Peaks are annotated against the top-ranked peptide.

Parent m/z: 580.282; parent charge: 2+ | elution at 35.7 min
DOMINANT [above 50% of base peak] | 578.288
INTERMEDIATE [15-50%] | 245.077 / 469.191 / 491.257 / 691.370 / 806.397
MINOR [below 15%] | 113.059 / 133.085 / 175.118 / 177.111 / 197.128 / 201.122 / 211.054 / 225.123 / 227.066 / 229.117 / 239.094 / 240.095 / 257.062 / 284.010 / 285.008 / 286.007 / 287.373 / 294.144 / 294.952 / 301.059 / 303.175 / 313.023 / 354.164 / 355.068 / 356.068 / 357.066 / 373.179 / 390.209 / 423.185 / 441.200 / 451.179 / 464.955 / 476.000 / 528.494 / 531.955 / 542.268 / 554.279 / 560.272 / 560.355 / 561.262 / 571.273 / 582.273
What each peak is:
175.12 → y1+
197.13 → a2+
201.12 → internal IS
225.12 → b2+
227.07 → internal ED-H2O
229.12 → internal DI
245.08 → internal ED
303.18 → y2+
354.16 → b3+
373.18 → y3-NH3+
390.21 → y3+
441.20 → a4+
451.18 → b4-H2O+
469.19 → b4+
491.26 → y4+
554.28 → a5+
560.27 → y5-H2O+
561.26 → y5-NH3+
571.27 → parent-H2O++
578.29 → y5+
582.27 → b5+
691.37 → y6+
806.40 → y7+
Peptide: (pyro)-QLEDISTSQR
How sure: 0.99
Modified residues: cyclisation to pyroglutamate on the N-terminus; Elemental formula: C47H78N14O20; Cleavages seen: 8 of 9; Protein match: Putative Polycomb group protein ASXL2 (ASXL2, Q76L83); Residues: 1096-1105; Organism: Homo sapiens; Observed mass: 1158.549 Da; Stretches of unproven order: Q1-L2

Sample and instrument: Species: Homo sapiens. Method used for fragmentation: HCD.